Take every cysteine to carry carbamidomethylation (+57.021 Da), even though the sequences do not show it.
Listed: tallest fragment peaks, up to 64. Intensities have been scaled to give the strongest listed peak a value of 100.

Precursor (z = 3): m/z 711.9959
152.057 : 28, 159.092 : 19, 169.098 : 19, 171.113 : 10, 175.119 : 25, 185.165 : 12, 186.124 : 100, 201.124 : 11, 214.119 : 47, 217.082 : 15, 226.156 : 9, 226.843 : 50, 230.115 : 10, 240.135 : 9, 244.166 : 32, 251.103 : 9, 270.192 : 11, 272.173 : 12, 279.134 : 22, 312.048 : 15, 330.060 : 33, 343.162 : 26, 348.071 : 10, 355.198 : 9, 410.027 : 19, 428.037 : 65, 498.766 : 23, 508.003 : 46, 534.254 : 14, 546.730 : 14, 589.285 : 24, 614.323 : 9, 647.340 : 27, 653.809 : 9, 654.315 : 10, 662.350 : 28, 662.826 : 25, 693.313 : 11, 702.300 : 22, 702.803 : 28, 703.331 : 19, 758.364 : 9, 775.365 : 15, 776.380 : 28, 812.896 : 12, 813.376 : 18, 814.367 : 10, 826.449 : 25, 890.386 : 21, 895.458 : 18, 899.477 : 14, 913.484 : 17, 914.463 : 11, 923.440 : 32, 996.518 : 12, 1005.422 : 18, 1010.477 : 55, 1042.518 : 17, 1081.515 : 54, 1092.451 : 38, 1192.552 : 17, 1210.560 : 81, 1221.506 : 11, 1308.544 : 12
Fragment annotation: 244.166 = y(2)+ | 589.285 = y(5)+ | 775.365 = y(6)+ | 890.386 = y(7)+ | 1005.422 = y(8)+ | 1092.451 = y(9)+ | 546.730 = y(9)++ | 1221.506 = y(10)+ | 1308.544 = y(11)+ | 270.192 = b(2)+ | 826.449 = b(8)+ | 913.484 = b(9)+ | 1042.518 = b(10)+ | 226.156 = y(2)-H2O+ | 355.198 = y(3)-H2O+ | 702.300 = y(12)-H2O++ | 702.803 = y(12)-NH3++ | 175.119 = b(3)-H2O++ | 895.458 = b(9)-H2O+ | 159.092 = imm(W)
Possible identities:
  RIPSSGDLSESDDWSEEPK 0.90
Modified residues: none
Chemical formula: C89H136N24O37
Calculated monoisotopic mass: 2132.9498 Da
Error: +7.5 ppm
Explained intensity: 26%
Bond coverage: 9 of 18
Protein match: DNA gyrase inhibitor YacG (yacG, P0A8H9)
Residues: 46-64
Protein's organism: Escherichia coli
Residues the ladder does not order: R1-I2, P3-L8, S15-E17, P18-K19
Apparently also in the isolation window: NVEASFELNDASK (2+, m/z 712.34): 214.119 = b(2)+ | 343.162 = b(3)+ | 534.254 = y(5)+ | 647.340 = y(6)+ | 776.380 = y(7)+ | 1010.477 = y(9)+ | 1081.515 = y(10)+ | 1210.560 = y(11)+

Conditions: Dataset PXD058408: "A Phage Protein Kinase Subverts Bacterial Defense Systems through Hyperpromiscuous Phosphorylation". Species sampled: Escherichia coli. Sample conditions: material: cells. Enzyme: trypsin. Spectra were acquired by HCD fragmentation.